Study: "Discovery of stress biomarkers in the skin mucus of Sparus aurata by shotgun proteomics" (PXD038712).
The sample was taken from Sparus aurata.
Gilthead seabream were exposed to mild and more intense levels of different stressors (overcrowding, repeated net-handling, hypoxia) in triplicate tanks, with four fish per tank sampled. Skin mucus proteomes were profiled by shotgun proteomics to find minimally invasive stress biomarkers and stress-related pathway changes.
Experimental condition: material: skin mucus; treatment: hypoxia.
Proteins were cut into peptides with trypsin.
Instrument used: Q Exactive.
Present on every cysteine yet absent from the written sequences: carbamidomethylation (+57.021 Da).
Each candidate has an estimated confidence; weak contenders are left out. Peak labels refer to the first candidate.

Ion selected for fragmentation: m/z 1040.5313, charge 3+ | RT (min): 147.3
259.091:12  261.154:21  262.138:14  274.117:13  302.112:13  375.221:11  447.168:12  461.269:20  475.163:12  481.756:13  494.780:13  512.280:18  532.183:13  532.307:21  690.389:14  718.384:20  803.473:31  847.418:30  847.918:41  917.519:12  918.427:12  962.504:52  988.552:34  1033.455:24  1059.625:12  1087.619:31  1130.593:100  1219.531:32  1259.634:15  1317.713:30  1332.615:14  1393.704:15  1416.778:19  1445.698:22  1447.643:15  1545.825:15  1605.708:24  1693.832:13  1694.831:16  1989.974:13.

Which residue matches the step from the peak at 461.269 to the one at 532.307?
Delta = 71.038; match: alanine (A) (residue mass 71.037).

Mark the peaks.
259.09,internal-EE
261.15,y3
461.27,y5
481.76,y9++
494.78,b10++
532.31,y6
690.39,b6
718.38,y7
803.47,b7
917.52,b9
962.50,y9
988.55,b10
1059.63,a11
1087.62,b11
1130.59,y11
1259.63,y12
1317.71,b13
1416.78,b14
1445.70,y14
1545.83,b15
1989.97,b19

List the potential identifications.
{"RYVASLLGGAVTEVEEGEEPAPFWASLGGK": "firm, 99%"}

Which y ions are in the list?
y3, y5, y6, y7, y9, y11, y12 and y14.